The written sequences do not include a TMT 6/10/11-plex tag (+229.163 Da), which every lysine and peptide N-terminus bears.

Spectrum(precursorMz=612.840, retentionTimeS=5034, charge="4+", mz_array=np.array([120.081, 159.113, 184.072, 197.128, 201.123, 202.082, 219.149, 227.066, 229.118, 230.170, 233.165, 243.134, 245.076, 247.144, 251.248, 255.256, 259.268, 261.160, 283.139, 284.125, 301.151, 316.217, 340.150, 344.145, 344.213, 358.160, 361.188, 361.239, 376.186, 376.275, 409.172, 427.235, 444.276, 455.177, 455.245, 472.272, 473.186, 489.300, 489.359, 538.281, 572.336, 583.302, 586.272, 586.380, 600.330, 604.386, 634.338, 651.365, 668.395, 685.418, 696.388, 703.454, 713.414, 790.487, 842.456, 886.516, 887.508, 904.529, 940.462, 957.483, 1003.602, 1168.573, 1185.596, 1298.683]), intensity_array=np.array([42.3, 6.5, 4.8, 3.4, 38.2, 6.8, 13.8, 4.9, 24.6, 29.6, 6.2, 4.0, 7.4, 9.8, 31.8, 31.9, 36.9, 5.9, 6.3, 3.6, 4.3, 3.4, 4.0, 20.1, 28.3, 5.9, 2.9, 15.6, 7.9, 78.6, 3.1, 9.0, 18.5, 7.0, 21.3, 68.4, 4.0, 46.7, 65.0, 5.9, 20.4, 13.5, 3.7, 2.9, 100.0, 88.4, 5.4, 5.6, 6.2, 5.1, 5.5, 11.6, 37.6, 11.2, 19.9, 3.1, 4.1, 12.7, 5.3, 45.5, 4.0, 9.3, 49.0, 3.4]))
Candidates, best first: {"NQQLQ(deam)DLDLFVNSVDLK": 0.50, "NQQLQ(deam)DLDIFVNSVDIK": 0.50}
Interpreted peaks (first sequence): y1 = 376.275; y2 = 489.359; y3 = 604.386; y4 = 703.454; y5 = 790.487; y6 = 904.529; y7 = 1003.602; b1 = 344.213; b2 = 472.272; b3 = 600.330; b4 = 713.414; b5 = 842.456; b6 = 957.483; b8 = 1185.596; b9 = 1298.683; y3-H2O = 586.380; y6-H2O = 886.516; y6-NH3 = 887.508; b2-NH3 = 455.245; b3-NH3 = 583.302; b4-NH3 = 696.388; b6-NH3 = 940.462; b8-NH3 = 1168.573; a1 = 316.217; a2 = 444.276; a3 = 572.336; a4 = 685.418; int. NS-H2O = 184.072; int. DL-CO = 201.123; int. NS = 202.082; int. FV-CO = 219.149; int. DL = 229.118; int. LF-CO = 233.165; int. LQ(deam) = 243.134; int. Q(deam)D = 245.076; int. FV = 247.144; int. LF = 261.160; int. VNS-H2O = 283.139; int. VNS = 301.151; int. DLD = 344.145; int. LQ(deam)D = 358.160; int. FVN = 361.188; int. DLF = 376.186; int. Q(deam)DLD = 473.186; F immonium = 120.081; whole tag = 230.170

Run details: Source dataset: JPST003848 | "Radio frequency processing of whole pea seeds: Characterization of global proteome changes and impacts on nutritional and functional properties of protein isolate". The sample was taken from Lathyrus oleraceus subsp. oleraceus. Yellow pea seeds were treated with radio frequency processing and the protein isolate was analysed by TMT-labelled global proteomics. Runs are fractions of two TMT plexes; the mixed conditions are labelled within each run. Sample conditions: material: seed protein isolate. Digestion protease: trypsin. The mass spectrometer was Q Exactive.